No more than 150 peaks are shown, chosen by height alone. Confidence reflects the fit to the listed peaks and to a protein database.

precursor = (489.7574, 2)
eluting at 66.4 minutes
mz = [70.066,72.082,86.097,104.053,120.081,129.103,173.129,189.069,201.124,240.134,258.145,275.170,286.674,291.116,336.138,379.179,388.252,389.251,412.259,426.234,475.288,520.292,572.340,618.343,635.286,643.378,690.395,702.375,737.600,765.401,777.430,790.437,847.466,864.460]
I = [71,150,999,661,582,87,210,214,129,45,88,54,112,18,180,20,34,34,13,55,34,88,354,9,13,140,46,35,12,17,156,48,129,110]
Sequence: MGFAPSLQK
Probability: 0.99
Error: -0.2 ppm; Share of listed intensity explained: 77%; Neutral mass: 977.500 Da; Residues whose order the peaks leave open: Q8-K9
Peaks accounted for: Imm-L/I 86.097; Imm-M 104.053; Imm-F 120.081; y5 572.340; b2 189.069; b3 336.138; y6 643.378; y8 847.466; y5^2 286.674; y2-NH3 258.145; y1-H2O 129.103; Imm-P 70.066; int(PSLQ) 426.234; y2 275.170; y4 475.288; y3 388.252
Probably mixed in: ISSGLMLTR, charge 2, m/z 489.28; its peaks: b2 201.124; y3 389.251; y4 520.292; y6 690.395; y7 777.430; y8 864.460

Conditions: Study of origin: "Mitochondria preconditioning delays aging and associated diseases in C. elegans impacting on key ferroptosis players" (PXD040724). The material is from Caenorhabditis elegans. Sample details: material: whole worms; extract: tryptic digest of worm lysate. Proteolysis: trypsin. MS used: Q Exactive.